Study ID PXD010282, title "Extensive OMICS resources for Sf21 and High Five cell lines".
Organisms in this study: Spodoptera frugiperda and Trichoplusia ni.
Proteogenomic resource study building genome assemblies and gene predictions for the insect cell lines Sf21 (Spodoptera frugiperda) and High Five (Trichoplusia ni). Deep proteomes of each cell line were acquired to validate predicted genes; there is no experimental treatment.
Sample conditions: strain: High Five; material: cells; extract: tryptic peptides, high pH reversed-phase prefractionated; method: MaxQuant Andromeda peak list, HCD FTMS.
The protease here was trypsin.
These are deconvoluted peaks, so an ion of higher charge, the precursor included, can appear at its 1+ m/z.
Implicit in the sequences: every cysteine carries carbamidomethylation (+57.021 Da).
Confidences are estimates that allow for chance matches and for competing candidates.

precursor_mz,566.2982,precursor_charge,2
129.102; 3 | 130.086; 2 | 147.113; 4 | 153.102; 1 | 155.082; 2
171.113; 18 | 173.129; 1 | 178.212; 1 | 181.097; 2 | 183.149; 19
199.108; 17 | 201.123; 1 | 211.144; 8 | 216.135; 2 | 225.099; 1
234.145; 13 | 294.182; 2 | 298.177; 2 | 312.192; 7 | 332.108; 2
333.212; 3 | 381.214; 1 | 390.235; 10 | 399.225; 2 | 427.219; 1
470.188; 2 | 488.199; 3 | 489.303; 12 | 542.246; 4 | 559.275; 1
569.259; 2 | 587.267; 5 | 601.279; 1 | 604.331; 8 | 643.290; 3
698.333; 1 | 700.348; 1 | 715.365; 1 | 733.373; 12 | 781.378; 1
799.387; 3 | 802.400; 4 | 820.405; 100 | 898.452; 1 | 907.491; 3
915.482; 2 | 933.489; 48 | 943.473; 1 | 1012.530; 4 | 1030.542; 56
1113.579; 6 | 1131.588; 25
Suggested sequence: TPISEDVGVSK (confident)
PTMs: none
Molecular formula: C48H82N12O19
Explained intensity: 93%
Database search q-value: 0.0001
Protein's organism: Trichoplusia ni
Assignments: 820.405 = y8 | 1030.542 = y10 | 933.489 = y9 | 1131.588 = parent | 183.149 = PI-28 internal | 171.113 = a2 | 199.108 = b2 | 234.145 = y2 | 733.373 = y7 | 489.303 = y5 | 390.235 = y4 | 211.144 = PI internal | 604.331 = y6 | 312.192 = b3 | 147.113 = y1 | 802.400 = y8-18 | 1012.530 = y10-18 | 542.246 = PISED internal | 799.387 = b8 | 129.102 = y1-18 | 333.212 = y3 | 643.290 = b6 | 216.135 = y2-18 | 399.225 = b4 | 332.108 = SED internal | 915.482 = y9-18 | 294.182 = b3-18 | 181.097 = b2-18 | 298.177 = PIS internal | 130.086 = y1-17 | 715.365 = y7-18 | 381.214 = b4-18 | 427.219 = PISE internal | 201.123 = IS internal | 781.378 = b8-18 | 898.452 = b9 | 173.129 = IS-28 internal